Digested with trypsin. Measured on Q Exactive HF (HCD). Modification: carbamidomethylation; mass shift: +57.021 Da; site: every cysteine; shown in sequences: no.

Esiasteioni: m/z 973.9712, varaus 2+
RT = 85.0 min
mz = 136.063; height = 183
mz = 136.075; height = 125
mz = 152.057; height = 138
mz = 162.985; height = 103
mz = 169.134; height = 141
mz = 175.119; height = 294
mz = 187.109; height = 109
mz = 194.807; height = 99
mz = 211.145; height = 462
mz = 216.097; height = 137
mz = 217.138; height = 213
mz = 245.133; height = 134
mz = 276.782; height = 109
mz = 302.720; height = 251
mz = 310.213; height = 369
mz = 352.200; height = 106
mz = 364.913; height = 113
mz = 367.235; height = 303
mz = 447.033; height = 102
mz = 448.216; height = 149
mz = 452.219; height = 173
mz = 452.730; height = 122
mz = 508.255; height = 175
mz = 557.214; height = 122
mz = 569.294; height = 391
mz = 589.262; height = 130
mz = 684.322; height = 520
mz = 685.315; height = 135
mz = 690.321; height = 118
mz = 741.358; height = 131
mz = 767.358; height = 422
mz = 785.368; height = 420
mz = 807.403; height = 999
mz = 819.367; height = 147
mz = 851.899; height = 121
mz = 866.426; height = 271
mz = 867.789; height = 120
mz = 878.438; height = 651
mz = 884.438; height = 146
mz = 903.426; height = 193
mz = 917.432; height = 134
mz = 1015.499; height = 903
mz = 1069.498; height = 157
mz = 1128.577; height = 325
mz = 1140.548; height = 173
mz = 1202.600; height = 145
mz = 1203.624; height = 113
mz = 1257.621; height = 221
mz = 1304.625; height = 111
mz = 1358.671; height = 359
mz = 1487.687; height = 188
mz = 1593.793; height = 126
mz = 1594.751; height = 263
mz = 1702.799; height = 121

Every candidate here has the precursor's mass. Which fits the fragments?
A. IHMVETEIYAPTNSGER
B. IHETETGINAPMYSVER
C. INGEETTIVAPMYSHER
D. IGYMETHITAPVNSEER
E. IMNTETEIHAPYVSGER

IMNTETEIHAPYVSGER, choice E. b and y ion matches: 3 for A, 2 for B, 4 for C, 2 for D and 19 for E.

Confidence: 99%
Matched peaks:
* 807.403 = y7
* 1015.499 = y9
* 878.438 = y8
* 785.368 = b14-NH3++
* 1358.671 = y12
* 1128.577 = y10
* 175.119 = y1
* 1257.621 = y11
* 217.138 = a2
* 1487.687 = y13
* 508.255 = y9++
* 1140.548 = b10
* 1069.498 = b9
* 448.216 = y4
* 819.367 = b7
* 216.097 = int. NT
* 917.432 = y16++
* 245.133 = b2
* 741.358 = b13-H2O++
* 589.262 = b5
* 136.075 = imm. Y
* 851.899 = y15++
* 1702.799 = y15
* 690.321 = b6
* 187.109 = int. VS